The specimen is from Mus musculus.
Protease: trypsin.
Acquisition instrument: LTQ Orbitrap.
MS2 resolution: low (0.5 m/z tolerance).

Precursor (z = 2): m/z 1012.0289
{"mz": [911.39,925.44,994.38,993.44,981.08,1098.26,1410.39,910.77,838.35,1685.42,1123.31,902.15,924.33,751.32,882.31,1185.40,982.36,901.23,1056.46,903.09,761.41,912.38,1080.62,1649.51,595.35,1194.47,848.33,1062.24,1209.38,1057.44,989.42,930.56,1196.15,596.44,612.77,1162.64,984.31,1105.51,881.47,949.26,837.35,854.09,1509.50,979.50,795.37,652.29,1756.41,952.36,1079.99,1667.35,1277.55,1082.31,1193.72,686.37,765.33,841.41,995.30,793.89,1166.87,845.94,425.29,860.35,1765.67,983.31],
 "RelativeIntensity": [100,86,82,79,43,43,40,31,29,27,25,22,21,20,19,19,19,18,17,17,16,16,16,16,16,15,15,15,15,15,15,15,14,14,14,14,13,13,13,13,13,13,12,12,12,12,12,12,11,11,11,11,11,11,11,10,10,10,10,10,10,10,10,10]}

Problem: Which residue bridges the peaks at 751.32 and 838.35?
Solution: Measured gap 87.03 versus residue mass 87.03: a match to serine (S).

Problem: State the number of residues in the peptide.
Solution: The peptide is 20 residues long.

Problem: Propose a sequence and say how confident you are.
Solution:
  EQANAVSEAVVSSVNTVANK[+6.0201], 99%

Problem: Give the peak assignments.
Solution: [(652.29, "y6+"), (751.32, "y7+"), (838.35, "y8+"), (925.44, "y9+"), (1123.31, "y11+"), (1194.47, "y12+"), (1410.39, "y14+"), (1509.50, "y15+"), (1765.67, "y18+"), (1098.26, "b11+"), (1185.40, "b12+"), (1105.51, "y11-H2O+"), (882.31, "b9-H2O+"), (982.36, "b10-NH3+"), (983.31, "b10-NH3+ 13C")]

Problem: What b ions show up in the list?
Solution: b11 and b12.

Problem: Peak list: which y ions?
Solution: y6, y7, y8, y9, y11, y12, y14, y15 and y18.

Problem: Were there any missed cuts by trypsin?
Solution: Zero missed sites.